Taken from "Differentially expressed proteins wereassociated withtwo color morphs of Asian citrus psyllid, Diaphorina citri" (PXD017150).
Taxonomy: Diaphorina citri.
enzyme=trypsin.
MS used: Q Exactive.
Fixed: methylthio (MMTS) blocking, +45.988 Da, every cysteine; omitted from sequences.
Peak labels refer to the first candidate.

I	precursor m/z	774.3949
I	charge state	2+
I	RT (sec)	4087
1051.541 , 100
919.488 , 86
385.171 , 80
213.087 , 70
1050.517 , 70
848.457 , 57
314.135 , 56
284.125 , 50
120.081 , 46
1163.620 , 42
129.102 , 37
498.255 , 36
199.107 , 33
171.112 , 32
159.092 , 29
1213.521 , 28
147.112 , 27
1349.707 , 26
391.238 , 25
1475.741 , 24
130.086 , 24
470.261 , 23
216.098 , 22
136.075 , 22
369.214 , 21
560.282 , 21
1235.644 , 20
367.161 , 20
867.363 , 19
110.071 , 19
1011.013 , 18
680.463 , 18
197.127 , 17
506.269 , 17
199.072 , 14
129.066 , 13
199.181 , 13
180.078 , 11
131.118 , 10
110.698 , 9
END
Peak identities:
129.07 int AG
129.10 y1-H2O
130.09 y1-NH3
147.11 y1
171.11 a2
199.11 b2
213.09 int PD
284.13 int PDA
314.14 b3
367.16 b4-H2O
385.17 b4
391.24 y3
470.26 a5
498.26 b5
506.27 y4
560.28 y5-NH3
848.46 y8
919.49 y9
1050.52 y10
1163.62 y11
1349.71 y13
Ranked matches:
  TPDALMAGTIADMIK (secure)
Modifications: none
Calculated monoisotopic mass: 1546.7735 Da
Mass error: +1.1 ppm
Intensity explained: 65%
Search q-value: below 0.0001
Observed mass: 1546.775 Da